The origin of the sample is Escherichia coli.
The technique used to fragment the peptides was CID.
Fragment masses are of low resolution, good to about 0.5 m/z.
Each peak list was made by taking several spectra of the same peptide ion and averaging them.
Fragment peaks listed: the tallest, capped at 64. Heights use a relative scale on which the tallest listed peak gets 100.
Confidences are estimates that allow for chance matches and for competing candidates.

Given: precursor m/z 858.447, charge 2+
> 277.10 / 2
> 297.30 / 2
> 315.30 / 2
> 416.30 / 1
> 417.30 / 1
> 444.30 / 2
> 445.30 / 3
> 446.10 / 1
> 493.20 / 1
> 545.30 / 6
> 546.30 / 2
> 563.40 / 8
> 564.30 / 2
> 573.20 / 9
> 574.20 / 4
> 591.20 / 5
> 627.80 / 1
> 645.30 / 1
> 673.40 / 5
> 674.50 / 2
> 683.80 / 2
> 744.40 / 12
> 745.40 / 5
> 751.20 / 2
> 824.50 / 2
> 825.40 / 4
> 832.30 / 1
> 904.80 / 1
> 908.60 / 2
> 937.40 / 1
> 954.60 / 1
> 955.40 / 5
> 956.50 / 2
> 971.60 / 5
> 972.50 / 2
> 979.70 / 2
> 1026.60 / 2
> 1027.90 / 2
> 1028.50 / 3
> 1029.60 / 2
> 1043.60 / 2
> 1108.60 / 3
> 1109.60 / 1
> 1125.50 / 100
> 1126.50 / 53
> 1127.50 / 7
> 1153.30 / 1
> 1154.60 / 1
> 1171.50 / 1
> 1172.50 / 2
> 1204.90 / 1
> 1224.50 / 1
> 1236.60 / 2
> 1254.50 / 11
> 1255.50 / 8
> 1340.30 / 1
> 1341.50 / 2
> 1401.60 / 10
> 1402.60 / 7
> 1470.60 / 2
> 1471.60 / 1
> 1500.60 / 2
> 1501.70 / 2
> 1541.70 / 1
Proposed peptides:
  QSVFEPGNIAQWIAR (confident)
Modifications: none
Elemental formula: C78H118N22O22
Explained intensity: 79%
Bonds covered: 9 of 14
Order not shown by the fragments: Q1-S2, N8-I9, W12-R15
What each peak is:
- y4, 545.30
- y5, 673.40
- y6, 744.40
- y8, 971.60
- y9, 1028.50
- y10, 1125.50
- y11, 1254.50
- y12, 1401.60
- y13++, 751.20
- b5, 591.20
- y10-NH3, 1108.60
- b4-H2O, 444.30
- b4-NH3, 445.30
- b5-H2O, 573.20
- b9-NH3, 955.40
- b10-NH3, 1026.60
- y10++ or a5, 563.40
- b4-NH3 isotope, 446.10
- y4 isotope, 546.30
- y5 isotope, 674.50
- b9-NH3 isotope, 956.50
- y9 isotope, 1029.60
- y10-NH3 isotope, 1109.60
- y10 isotope, 1126.50
- y11 isotope, 1255.50
- y12 isotope, 1402.60